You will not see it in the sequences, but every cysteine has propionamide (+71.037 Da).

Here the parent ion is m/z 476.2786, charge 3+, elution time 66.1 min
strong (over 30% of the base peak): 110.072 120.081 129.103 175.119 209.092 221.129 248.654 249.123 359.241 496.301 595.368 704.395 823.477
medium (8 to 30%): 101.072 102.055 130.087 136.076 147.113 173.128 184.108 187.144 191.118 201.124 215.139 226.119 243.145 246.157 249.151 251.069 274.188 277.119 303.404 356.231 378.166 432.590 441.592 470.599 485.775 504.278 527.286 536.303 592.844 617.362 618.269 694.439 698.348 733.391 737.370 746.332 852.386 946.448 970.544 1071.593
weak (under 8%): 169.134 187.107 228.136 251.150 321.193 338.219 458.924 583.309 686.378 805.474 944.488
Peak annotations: immonium E at 102.06; immonium H at 110.07; immonium F at 120.08; y1 at 175.12; internal LT-CO at 187.14; internal LT at 215.14; internal TF-CO at 221.13; b2-NH3 at 226.12; b2 at 243.15; y2 at 246.16; y4 2+ at 248.65; internal TF at 249.12; internal HL at 251.15; internal FE at 277.12; b3-H2O at 338.22; b3 at 356.23; y3 at 359.24; internal TFE at 378.17; parent-NH3 3+ at 470.60; y8 2+ at 485.78; y4 at 496.30; y9 2+ at 536.30; y10 2+ at 592.84; y5 at 595.37; y6 at 694.44; b6 at 733.39; y7-H2O at 805.47; y7 at 823.48; y8 at 970.54; y9 at 1071.59
Shortlist:
1) NKLTFEVVHLAR [0.99]
Modified residues: none
Formula: C65H107N19O17
Mass error: +3.3 ppm
Share of listed intensity explained: 58%
Backbone bonds with an ion: 10 of 11
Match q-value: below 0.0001
Protein's organism: Homo sapiens
Residues the ladder does not order: N1-K2

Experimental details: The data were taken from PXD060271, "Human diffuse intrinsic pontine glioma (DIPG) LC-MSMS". The sample under study is from Homo sapiens. The protein sample was treated with trypsin for digestion. Peptides were fragmented with HCD and the spectra were recorded on Q Exactive HF.